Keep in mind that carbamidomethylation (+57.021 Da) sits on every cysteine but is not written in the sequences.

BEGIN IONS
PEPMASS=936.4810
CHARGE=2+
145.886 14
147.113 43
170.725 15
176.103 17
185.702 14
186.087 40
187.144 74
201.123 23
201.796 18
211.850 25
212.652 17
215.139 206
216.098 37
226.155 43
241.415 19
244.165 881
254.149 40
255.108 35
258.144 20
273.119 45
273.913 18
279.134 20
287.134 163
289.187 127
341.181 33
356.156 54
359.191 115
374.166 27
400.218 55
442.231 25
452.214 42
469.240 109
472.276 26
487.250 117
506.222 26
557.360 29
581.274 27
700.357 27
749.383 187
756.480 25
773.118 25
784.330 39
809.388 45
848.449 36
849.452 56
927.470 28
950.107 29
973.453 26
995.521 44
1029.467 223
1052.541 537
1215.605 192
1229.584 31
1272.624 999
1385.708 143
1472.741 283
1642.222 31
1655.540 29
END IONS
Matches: {"ITGQSLGYGFVNYIDPK": "99%"}
PTMs: none
Molecular formula: C87H130N20O26
Explained intensity: 81%
Cleavages seen: 13 of 16
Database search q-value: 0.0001
Residues whose order the peaks leave open: I1-T2, G3-Q4, N12-Y13
Ions assigned: 1272.624 y11, 244.165 y2, 1052.541 y9, 1472.741 y13, 215.139 b2, 1215.605 y10, 749.383 y6, 287.134 int. TGQ, 1385.708 y12, 487.250 b5, 359.191 y3, 469.240 b5-H2O, 187.144 a2, 400.218 b4, 273.119 int. GQS, 995.521 y8, 226.155 y2-H2O, 147.113 y1, 254.149 b3-H2O, 186.087 int. GQ, 216.098 int. QS, 848.449 y7, 255.108 int. GQS-H2O, 341.181 y3-H2O, 927.470 precursor-H2O^2, 374.166 int. TGQS, 472.276 y4, 506.222 int. NYID, 201.123 int. SL, 258.144 int. SLG

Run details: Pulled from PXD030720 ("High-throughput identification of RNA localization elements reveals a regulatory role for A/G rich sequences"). The biological material was derived from Mus musculus. Experimental condition: material: RNA pull-down eluate from differentiated neuronal cell lysate; extract: desthiobiotinylated RNA affinity purification. Enzyme: trypsin. Mass spectrometer: Q Exactive HF. The software merged each recognised isotope cluster into one peak at charge 1.